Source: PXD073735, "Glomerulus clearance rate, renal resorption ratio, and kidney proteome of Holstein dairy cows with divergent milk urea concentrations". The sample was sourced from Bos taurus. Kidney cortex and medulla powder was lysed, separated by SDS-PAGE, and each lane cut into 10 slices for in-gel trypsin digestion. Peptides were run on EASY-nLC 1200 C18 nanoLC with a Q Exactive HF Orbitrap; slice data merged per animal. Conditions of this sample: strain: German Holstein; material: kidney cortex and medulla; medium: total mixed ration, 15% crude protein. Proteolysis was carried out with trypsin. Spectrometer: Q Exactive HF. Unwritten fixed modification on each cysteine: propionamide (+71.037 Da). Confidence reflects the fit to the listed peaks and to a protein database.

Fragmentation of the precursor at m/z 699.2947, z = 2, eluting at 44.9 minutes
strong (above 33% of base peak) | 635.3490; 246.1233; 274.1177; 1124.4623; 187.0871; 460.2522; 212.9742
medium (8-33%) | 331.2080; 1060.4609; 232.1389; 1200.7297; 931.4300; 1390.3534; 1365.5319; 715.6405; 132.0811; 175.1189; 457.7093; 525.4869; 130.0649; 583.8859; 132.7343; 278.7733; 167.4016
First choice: SWEEQM[Oxidation]MEVGR
Posterior probability: 0.75
Lower-ranked matches: SWEEQMM[Oxidation]EVGR [0.25]
The site of the modification is ambiguous.
Protein match: Transcription factor A, mitochondrial (TFAM, Q0II87); Position in protein: 217-227; Taxon: Bos taurus; Measured neutral mass: 1396.575 Da
What each peak is under the best match: 175.1189 is y1 | 232.1389 is y2 | 331.2080 is y3 | 460.2522 is y4 | 1124.4623 is y9 | 274.1177 is b2 | 931.4300 is y8-CH4SO | 246.1233 is a2